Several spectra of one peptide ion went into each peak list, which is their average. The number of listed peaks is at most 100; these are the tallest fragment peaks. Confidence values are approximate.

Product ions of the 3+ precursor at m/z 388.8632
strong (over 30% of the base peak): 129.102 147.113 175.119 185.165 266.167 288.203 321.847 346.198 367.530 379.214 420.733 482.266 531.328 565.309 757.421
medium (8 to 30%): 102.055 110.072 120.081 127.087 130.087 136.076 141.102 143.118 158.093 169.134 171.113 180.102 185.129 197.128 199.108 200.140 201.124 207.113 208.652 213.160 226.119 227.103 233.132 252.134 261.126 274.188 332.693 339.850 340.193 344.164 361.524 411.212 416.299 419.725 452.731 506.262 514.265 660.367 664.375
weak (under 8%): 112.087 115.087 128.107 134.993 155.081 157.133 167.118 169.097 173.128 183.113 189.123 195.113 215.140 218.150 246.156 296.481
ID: M[Oxidation]LM[Oxidation]PEDKIR
Confidence in the match: 0.99
Also possible: none found
Share of listed intensity explained: 43%
Organism: Escherichia coli
Interpreted peaks: 379.214 -> y6^2 | 175.119 -> y1 | 367.530 -> precursor-CH4SO^3 | 288.203 -> y2 | 266.167 -> y4^2 | 757.421 -> y6 | 420.733 -> y7-CH4SO^2 | 531.328 -> y4 | 452.731 -> y7^2 | 233.132 -> a2 | 660.367 -> y5 | 416.299 -> y3 | 344.164 -> b3-CH4SO | 208.652 -> y3^2 | 200.140 -> y3-NH3^2 | 261.126 -> b2 | 102.055 -> immonium E | 197.128 -> b2-CH4SO | 158.093 -> y1-NH3 | 339.850 -> y8^3 | 112.087 -> immonium R-NH3

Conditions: Sample from Escherichia coli. The fragmentation method was HCD.